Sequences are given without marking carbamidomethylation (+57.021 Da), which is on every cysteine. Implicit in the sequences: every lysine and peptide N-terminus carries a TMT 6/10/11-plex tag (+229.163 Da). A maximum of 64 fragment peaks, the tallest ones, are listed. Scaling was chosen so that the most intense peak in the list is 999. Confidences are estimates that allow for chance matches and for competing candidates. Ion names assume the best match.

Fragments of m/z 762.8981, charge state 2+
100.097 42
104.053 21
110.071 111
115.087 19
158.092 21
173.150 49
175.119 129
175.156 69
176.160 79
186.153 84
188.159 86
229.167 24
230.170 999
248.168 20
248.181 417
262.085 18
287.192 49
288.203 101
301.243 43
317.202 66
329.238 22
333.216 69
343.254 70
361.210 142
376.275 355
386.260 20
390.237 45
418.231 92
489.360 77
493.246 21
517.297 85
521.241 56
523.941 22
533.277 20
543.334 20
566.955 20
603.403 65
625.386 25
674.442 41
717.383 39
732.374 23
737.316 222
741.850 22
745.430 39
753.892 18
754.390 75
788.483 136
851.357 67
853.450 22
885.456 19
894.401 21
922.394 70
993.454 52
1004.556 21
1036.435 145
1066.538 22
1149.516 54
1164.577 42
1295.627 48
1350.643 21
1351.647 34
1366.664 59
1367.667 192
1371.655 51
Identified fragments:
y1+	376.275
y2+	489.360
y3+	603.403
y4+	674.442
y5+	788.483
y7+	1004.556
y8+	1164.577
b1+	361.210
b2+	521.241
b4+	737.316
b5+	851.357
b6+	922.394
b7+	1036.435
b8+	1149.516
a1+	333.216
a2+	493.246
a6+	894.401
precursor-H2O++	753.892
precursor-NH3++	754.390
immonium M	104.053
cleaved tag	230.170
Call: MCTDNANIK (near certain)
Molecular formula: C57[13C]8H111N15[15N]2O20S2
Monoisotopic mass: 1523.7842 Da
Precursor mass error: -1.7 ppm
Intensity explained: 52%
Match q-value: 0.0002
Source protein: Syntaxin binding protein 2 (STXBP2, I3J0C2)
Residues: 315-323
Organism: Oreochromis niloticus
Observed mass: 1523.782 Da
Order taken from the database: T3-D4

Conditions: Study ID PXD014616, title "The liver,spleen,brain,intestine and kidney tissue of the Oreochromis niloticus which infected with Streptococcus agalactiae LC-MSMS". Sample: Oreochromis niloticus niloticus. Sample conditions: fraction: 10. The proteins underwent trypsin digestion. Instrument: Q Exactive (fragmentation by HCD).